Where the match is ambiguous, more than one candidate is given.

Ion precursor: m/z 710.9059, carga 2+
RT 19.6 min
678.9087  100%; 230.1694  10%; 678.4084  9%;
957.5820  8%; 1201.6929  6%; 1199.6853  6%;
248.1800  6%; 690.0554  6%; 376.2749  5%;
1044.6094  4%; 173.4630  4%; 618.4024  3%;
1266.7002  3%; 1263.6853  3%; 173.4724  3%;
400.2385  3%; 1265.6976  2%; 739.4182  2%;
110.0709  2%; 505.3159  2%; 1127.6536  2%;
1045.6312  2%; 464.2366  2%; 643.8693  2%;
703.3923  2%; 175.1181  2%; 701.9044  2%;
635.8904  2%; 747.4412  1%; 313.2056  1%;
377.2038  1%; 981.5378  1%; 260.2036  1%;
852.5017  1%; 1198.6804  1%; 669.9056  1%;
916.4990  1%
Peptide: (tmt)-M(ox)SPLEIEK(tmt)
Certainty: very likely
Other possibilities: none found
Molecular formula: C57[13C]8H111N11[15N]2O19S
Calculated monoisotopic mass: 1419.8049 Da
Explained intensity: 69%
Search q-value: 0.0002
Protein: mitochondrial processing peptidase (CTHT_0055060, G0SBW8)
Residues: 458-465
Stretches of unproven order: P3-L4
Interpreted peaks:
678.9087  100% p-CH4SO^2; 230.1694  10% tag ion; 678.4084  9% none;
957.5820  8% y6; 1201.6929  6% none; 1199.6853  6% none;
248.1800  6% none; 690.0554  6% none; 376.2749  5% y1;
1044.6094  4% y7; 173.4630  4% none; 618.4024  3% y3;
1266.7002  3% none; 1263.6853  3% none; 173.4724  3% none;
400.2385  3% b2-CH4SO; 1265.6976  2% none; 739.4182  2% b5-CH4SO;
110.0709  2% none; 505.3159  2% y2; 1127.6536  2% none;
1045.6312  2% none; 464.2366  2% b2; 643.8693  2% none;
703.3923  2% none; 175.1181  2% none; 701.9044  2% p-H2O^2;
635.8904  2% none; 747.4412  1% y4; 313.2056  1% none;
377.2038  1% b1; 981.5378  1% b7-CH4SO; 260.2036  1% none;
852.5017  1% b6-CH4SO; 1198.6804  1% none; 669.9056  1% none;
916.4990  1% b6

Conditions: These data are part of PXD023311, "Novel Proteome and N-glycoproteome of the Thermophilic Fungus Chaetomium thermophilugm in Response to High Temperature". The sample analysed here came from Thermochaetoides thermophila. Sample details: strain: CGMCC 3.17990; material: mycelium; medium: CCM medium; time: 3 days growth; temperature: 30, 50 and 55 °C mixed in one TMT set; fraction: 14. The digest was prepared with trypsin. Data were collected with HCD fragmentation on Q Exactive Plus.